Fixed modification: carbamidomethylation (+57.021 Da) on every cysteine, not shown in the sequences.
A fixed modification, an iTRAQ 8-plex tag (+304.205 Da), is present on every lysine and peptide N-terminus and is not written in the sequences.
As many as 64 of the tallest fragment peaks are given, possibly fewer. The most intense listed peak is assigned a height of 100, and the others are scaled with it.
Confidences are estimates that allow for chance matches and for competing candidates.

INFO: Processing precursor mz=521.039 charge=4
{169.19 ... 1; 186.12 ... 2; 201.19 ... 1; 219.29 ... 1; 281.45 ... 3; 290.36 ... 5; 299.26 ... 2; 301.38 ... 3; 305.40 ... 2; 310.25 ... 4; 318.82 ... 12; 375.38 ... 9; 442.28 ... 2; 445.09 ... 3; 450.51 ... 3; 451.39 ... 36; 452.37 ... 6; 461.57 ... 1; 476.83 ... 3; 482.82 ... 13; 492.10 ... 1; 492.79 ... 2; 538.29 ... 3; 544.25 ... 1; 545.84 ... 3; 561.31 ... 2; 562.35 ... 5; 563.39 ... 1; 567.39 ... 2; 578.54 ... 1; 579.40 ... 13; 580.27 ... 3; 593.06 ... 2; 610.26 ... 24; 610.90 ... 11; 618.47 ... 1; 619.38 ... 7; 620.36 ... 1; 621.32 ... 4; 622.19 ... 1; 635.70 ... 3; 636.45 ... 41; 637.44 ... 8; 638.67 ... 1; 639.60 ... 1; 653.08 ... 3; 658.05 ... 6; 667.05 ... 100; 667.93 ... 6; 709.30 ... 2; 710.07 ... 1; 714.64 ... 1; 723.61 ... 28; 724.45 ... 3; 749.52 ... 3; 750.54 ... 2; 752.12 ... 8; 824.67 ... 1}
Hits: {"HIFGESDELIGQK": "almost certain"}
PTMs: only the fixed ones; Formula: C79[13C]14H149N23[15N]2O28; Monoisotopic mass: 2080.1414 Da; Explained intensity: 75%; Stretches of unproven order: H1-D7
Peak labels: 290.36 y2^2+, 318.82 y3^2+, 375.38 y4^2+, 451.39 y1, 452.37 y1 isotope, 545.84 b7^2+, 562.35 y2-17, 563.39 y2-17 isotope, 579.40 y2, 580.27 y2 isotope, 610.26 b8^2+, 619.38 y3-17, 620.36 y3-17 isotope, 636.45 y3, 637.44 y3 isotope, 667.05 b9^2+, 723.61 b10^2+, 749.52 y4, 750.54 y4 isotope, 752.12 b11^2+

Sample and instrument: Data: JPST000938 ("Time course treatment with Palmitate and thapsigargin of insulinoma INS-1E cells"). Origin (species): Rattus rattus. Sample conditions: material: INS-1E insulinoma cells; strain: INS-1E. Digestion was done with trypsin. Precursors were fragmented using CID; instrument: LTQ Orbitrap Velos. Fragment tolerance: 0.5 m/z.